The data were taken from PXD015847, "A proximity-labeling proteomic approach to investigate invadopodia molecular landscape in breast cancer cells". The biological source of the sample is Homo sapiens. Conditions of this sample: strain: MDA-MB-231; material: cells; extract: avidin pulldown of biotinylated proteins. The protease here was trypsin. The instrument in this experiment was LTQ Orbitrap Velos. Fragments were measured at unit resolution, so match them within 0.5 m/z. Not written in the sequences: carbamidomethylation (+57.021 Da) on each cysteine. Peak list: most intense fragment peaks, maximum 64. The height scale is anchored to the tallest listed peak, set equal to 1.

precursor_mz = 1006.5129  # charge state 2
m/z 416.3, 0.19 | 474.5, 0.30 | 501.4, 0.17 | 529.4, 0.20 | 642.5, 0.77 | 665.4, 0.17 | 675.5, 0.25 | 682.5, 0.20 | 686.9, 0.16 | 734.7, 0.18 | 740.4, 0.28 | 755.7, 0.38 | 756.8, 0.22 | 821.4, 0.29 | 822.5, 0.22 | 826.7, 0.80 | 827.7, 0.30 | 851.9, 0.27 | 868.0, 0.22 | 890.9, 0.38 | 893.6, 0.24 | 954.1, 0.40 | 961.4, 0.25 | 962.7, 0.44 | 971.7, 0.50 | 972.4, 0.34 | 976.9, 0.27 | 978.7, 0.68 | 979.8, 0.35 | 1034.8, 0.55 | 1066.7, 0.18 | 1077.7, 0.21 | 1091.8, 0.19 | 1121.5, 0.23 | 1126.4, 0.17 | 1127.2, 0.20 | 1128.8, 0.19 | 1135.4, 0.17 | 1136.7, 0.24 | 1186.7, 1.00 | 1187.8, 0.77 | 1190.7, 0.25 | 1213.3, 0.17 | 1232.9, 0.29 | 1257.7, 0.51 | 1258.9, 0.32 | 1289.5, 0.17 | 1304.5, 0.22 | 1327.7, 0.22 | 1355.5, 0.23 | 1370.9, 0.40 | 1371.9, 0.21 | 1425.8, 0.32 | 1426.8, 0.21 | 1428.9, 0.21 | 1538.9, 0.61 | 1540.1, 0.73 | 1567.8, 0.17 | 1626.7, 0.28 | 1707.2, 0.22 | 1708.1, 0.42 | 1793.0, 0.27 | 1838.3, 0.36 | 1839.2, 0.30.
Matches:
* (+27.99)-FQLTDCQIYEVLSVIR (tentative, 40%)
Measured neutral mass: 2011.011 Da
Peak labels: 978.7 y8 | 1538.9 b12 | 1034.8 b8 | 979.8 y8 iso1 | 1425.8 b11 | 474.5 y4 | 893.6 a7 | 1426.8 b11 iso1 | 1091.8 y9 | 501.4 b4-17